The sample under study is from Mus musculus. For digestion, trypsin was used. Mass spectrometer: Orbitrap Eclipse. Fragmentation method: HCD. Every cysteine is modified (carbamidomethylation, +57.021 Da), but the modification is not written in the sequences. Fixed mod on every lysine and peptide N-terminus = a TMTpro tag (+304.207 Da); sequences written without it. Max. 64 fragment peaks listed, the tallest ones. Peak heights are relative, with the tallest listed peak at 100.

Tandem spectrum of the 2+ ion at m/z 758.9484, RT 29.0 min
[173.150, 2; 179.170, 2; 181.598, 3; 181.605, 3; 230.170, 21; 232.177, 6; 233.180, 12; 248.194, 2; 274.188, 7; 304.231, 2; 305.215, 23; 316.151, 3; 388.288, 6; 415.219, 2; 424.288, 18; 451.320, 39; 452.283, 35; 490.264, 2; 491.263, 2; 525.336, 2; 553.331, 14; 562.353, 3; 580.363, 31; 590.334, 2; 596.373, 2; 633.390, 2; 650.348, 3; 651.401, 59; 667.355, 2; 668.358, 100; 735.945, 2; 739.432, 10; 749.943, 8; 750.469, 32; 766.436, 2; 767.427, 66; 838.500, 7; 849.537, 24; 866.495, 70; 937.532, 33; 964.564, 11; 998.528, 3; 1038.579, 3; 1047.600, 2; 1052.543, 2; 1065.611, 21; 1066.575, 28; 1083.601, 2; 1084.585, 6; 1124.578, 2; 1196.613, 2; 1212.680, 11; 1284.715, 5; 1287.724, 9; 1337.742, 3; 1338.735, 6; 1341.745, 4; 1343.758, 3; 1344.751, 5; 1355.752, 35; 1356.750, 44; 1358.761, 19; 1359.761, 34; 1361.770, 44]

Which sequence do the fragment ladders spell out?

At charge 2+, a precursor m/z of 758.9484 gives a neutral mass of 1515.882 Da.

y ladder, starting at 19.018 for water plus a proton, read from the C-terminus:
y1 451.320: +432.302 = K(+304.21)
y2 580.363: +129.043 = E
y3 651.401: +71.038 = A
y4 750.469: +99.068 = V
y5 849.537: +99.068 = V
y6 964.564: +115.027 = D
y7 1065.611: +101.047 = T
From the final y ion to the whole peptide (MH+): 451.28 = F with the terminal +304.21

Reading the b ions from the N-terminus, with a proton (1.007) as the start:
b1 452.283: +451.276 = F with the terminal +304.21
b2 553.331: +101.048 = T
b3 668.358: +115.027 = D
b4 767.427: +99.069 = V
b5 866.495: +99.068 = V
b6 937.532: +71.037 = A
b7 1066.575: +129.043 = E
Whole peptide (MH+, less water) minus the last b ion: 432.30 = K(+304.21)

The peptide in the match is FTDVVAEK, at 1515.879 Da by calculation.

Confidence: very high, 99%
Assigned peaks:
  451.320 y1
  580.363 y2
  651.401 y3
  750.469 y4
  849.537 y5
  964.564 y6
  1065.611 y7
  452.283 b1
  553.331 b2
  668.358 b3
  767.427 b4
  866.495 b5
  937.532 b6
  1066.575 b7
  562.353 y2-H2O
  633.390 y3-H2O
  1047.600 y7-H2O
  650.348 b3-H2O
  424.288 a1
  525.336 a2
  739.432 a4
  838.500 a5
  1038.579 a7
  749.943 precursor-H2O++
  316.151 int. TDV
  415.219 int. TDVV
  305.215 intact tag